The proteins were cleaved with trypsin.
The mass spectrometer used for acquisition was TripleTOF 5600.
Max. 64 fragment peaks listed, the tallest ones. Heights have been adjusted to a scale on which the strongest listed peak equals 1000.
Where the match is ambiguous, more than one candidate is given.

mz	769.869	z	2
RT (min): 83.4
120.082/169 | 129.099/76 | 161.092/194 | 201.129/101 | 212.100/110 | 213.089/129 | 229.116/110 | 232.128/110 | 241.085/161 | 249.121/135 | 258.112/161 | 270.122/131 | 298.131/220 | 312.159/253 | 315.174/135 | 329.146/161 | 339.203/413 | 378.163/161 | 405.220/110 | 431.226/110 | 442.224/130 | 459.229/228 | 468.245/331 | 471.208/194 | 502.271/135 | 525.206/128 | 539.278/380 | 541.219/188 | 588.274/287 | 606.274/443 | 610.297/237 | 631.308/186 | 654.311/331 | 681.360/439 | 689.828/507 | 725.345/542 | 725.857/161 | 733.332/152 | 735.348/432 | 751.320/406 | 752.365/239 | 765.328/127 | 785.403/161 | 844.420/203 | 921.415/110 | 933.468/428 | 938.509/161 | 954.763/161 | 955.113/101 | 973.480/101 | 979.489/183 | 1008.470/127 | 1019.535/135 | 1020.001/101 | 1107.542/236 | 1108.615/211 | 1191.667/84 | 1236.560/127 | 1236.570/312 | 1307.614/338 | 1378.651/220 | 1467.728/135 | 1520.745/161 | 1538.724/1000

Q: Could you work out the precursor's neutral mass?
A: By the relation M = (m/z − 1.00728) × 2, M is 1537.723 Da.

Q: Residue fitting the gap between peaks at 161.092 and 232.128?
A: The gap comes to 71.036. The residue that fits is alanine (A), residue mass 71.037.

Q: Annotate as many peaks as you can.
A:
b5	606.27
y9	933.47
internal PIQ	339.20
b6-H2O	751.32
internal PIQEA	539.28
b11	1307.61
internal PIQE	468.25
b10	1236.57
b5-H2O	588.27
b3-H2O	312.16
b9	1107.54
b4-H2O	459.23
b12	1378.65
y2	161.09
b8	979.49
immonium F	120.08
internal QEA	329.15
internal TFE	378.16
b2	229.12
y3	232.13

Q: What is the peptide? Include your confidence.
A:
1) EVTFEYPIQEAAAA (99%)